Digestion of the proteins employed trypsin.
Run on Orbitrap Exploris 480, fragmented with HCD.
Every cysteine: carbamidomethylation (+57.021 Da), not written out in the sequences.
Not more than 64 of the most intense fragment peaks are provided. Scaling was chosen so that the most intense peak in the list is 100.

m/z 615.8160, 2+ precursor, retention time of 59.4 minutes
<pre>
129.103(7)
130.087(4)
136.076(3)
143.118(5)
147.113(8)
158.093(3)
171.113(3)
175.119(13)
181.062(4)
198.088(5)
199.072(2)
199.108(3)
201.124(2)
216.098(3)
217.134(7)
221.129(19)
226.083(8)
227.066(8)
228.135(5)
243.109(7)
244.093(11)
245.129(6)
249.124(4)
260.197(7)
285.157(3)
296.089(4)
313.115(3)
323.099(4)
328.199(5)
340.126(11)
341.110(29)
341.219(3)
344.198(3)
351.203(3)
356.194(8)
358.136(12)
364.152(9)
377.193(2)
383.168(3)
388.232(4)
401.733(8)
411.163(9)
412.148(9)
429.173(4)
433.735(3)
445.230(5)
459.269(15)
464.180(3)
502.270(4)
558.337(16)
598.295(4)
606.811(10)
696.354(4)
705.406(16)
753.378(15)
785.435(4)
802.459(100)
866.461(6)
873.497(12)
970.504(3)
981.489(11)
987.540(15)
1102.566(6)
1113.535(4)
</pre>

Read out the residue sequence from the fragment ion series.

The precursor ion (m/z 615.8160, charge 2+) has a neutral mass of 1229.617 Da.

y ions: C-terminus first, starting mass water plus a proton (19.018):
y1 175.119: +156.101 = R
y3 388.232: +213.113 = a gap consistent with G + R, or N + V
y4 459.269: +71.037 = A
y5 558.337: +99.068 = V
y6 705.406: +147.069 = F
y7 802.459: +97.053 = P
y8 873.497: +71.038 = A
y9 987.540: +114.043 = N
y10 1102.566: +115.026 = D
Whole peptide (MH+) minus the last y ion: 128.06 = Q

With a proton (1.007) as the starting point, the b ladder from the N-terminus reads:
b2 244.093: +243.086 = a gap consistent with D + Q, or E + N, or G + W
b3 358.136: +114.043 = N
b4 429.173: +71.037 = A

From these steps alone: QDNAPFVA<gap 213.113>R.

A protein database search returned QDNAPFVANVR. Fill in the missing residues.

- NV: calculated 213.111, observed 213.113
Whole peptide: calculated 1229.615 Da, measured 1229.617.

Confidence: 99%
Peak assignments:
143.118: internal VA-CO
158.093: y1-NH3
171.113: internal VA
175.119: y1
216.098: a2
217.134: internal PF-CO
226.083: b2-H2O
227.066: b2-NH3
244.093: b2
245.129: internal PF
285.157: internal VAN
340.126: b3-H2O
341.110: b3-NH3
344.198: internal PFV
358.136: b3
388.232: y3
401.733: y7++
411.163: b4-H2O
412.148: b4-NH3
429.173: b4
459.269: y4
558.337: y5
606.811: prec-H2O++
705.406: y6
785.435: y7-NH3
802.459: y7
873.497: y8
970.504: y9-NH3
987.540: y9
1102.566: y10